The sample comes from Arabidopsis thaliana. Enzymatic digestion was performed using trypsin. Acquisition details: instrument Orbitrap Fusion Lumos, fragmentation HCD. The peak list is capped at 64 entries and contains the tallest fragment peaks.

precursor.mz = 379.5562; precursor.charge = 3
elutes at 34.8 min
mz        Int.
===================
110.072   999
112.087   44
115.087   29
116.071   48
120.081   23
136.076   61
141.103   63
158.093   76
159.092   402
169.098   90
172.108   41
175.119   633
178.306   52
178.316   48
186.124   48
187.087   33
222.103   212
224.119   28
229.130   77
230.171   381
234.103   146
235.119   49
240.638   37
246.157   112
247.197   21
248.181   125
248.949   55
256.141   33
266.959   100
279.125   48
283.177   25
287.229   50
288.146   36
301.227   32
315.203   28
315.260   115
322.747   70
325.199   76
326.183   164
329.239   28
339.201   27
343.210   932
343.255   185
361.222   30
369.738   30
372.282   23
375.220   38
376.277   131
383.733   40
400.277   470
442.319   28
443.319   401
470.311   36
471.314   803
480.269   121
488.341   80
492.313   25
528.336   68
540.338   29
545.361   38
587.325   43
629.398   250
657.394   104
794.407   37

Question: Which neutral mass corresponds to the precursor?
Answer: 1135.647 Da, where the mass equals 3 times (m/z − 1.00728).

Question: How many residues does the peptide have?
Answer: A total of 8 residues.

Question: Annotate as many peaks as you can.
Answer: 110.07 Imm-H; 112.09 Imm-R-NH3; 141.10 internal PA-CO; 158.09 y1-NH3+; 159.09 Imm-W; 169.10 internal PA; 172.11 y3++; 175.12 y1+; 229.13 y2-NH3+; 230.17 intact tag; 235.12 internal HP; 240.64 y4++; 246.16 y2+; 315.26 a1+; 325.20 y3-H2O+; 326.18 y3-NH3+; 343.21 y3+; 343.26 b1+; 372.28 a2+; 400.28 b2+; 443.32 a3+; 471.31 b3+; 480.27 y4+; 629.40 a4+; 657.39 b4+; 794.41 y7+

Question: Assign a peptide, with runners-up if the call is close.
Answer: [TMT6plex]-IGAWHPAR
Estimated confidence: 99%